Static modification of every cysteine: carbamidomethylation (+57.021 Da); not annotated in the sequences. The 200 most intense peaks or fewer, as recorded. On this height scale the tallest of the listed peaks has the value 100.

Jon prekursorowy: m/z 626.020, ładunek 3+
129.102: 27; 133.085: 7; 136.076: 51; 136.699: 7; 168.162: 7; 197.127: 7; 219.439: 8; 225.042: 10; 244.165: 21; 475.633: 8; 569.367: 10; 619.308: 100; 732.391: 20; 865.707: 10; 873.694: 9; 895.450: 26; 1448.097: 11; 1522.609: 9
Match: LKLDVPITTYLPDYPK
Estimated confidence: 85%
Matched intensity: 76%
Backbone bonds with an ion: 5 of 15
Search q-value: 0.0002
Order taken from the database: L1-V5, P6-T9, P12-Y14, P15-K16
Annotated peaks: 619.308 -> y5, 136.076 -> immonium Y, 129.102 -> y1-H2O, 895.450 -> y7, 244.165 -> y2, 732.391 -> y6, 569.367 -> b5, 197.127 -> int VP

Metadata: The sample was prepared from Flavobacterium johnsoniae. Conditions of this sample: strain: CJ1827 (streptomycin-resistant derivative of ATCC 17061); material: cell lysate; medium: Casitone Yeast Extract (CYE); extract: anti-GFP co-immunoprecipitation after DSSO cross-linking. The digestion used trypsin. Spectra were acquired on Q Exactive Plus. Processing: isotope clusters collapsed and converted to charge 1; other peaks left as measured.